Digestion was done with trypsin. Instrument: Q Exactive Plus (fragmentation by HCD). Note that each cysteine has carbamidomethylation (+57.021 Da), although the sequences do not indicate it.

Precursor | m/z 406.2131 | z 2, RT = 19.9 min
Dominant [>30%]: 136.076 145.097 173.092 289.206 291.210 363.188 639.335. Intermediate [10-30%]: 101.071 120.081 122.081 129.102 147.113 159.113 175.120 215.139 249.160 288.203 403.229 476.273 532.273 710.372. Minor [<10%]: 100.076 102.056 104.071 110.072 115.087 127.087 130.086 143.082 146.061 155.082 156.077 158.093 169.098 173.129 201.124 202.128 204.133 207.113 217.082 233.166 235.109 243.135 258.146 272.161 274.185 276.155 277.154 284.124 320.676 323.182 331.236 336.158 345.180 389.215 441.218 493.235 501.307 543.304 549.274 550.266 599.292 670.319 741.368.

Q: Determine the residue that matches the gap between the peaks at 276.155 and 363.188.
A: The match is serine (S): gap 87.033, residue mass 87.032.

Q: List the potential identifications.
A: TAYISEK, 0.99

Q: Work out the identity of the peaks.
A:
immonium E	102.056
y1-H2O	129.102
y1-NH3	130.086
immonium Y	136.076
a2	145.097
y1	147.113
b2-H2O	155.082
b2	173.092
IS-CO internal	173.129
IS internal	201.124
AY-CO internal	207.113
SE internal	217.082
AY internal	235.109
YI-CO internal	249.160
y2-H2O	258.146
y2	276.155
YI internal	277.154
b3	336.158
y3-H2O	345.180
y3	363.188
y4	476.273
y5	639.335
y6	710.372

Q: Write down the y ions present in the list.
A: y1, y2, y3, y4, y5 and y6.

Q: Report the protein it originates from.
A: Fructose-bisphosphate aldolase (AXG93_684s1190, A0A176W6T7), residues 278 to 284.

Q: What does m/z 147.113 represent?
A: Identity of m/z 147.113: y1 - the last residue (K), charge 1+.